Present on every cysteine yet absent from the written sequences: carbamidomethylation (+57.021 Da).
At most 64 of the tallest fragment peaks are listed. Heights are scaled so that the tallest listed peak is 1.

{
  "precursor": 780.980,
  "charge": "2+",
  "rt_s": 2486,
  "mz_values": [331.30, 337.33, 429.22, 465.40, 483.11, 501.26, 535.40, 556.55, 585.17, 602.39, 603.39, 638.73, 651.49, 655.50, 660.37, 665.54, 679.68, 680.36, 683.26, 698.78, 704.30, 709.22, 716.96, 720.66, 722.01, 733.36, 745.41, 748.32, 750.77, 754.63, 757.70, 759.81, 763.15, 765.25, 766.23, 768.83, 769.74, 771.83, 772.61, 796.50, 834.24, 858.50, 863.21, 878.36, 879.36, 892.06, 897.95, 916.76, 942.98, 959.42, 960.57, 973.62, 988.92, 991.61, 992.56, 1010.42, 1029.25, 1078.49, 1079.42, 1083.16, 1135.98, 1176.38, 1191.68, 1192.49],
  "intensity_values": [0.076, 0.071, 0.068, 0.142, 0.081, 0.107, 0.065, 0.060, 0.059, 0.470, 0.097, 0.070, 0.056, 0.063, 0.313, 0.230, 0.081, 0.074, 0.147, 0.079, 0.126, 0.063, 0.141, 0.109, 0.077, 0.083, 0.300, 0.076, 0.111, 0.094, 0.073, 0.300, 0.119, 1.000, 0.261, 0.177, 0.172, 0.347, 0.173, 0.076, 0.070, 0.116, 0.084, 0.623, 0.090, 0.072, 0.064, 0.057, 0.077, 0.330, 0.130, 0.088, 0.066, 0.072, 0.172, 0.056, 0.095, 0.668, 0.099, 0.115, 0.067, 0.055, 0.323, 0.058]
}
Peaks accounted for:
465.40 → b4-H2O
483.11 → b4
585.17 → y6-NH3
602.39 → y6
603.39 → y6 13C
655.50 → a6
660.37 → y12 2+
665.54 → b12 2+ or b6-H2O
683.26 → b6
716.96 → y13 2+
748.32 → y7-NH3
765.25 → y7
766.23 → y7 13C
771.83 → parent-H2O 2+
796.50 → b7
878.36 → y8
879.36 → y8 13C
959.42 → b8
960.57 → b8 13C
991.61 → y9
1078.49 → y10
1079.42 → y10 13C
1191.68 → y11
1192.49 → y11 13C
Best candidate: KLKLSILYPATTGR, probability 99%
Molecular formula: C72H125N19O19
Theoretical neutral mass: 1559.9399 Da
Matched intensity: 59%
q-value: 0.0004
Protein's organism: Homo sapiens
Order not shown by the fragments: P9-R14

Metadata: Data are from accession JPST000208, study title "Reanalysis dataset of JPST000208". The sample was obtained from Homo sapiens. Experimental condition: material: cultured cells; health: colorectal cancer; mixed cell lines: SW480 (non-metastatic) and SW620 (metastatic). Enzymatic digestion was performed using trypsin. The experiment used LTQ Orbitrap Velos as its mass spectrometer. Fragments were measured at unit resolution, so match them within 0.5 m/z.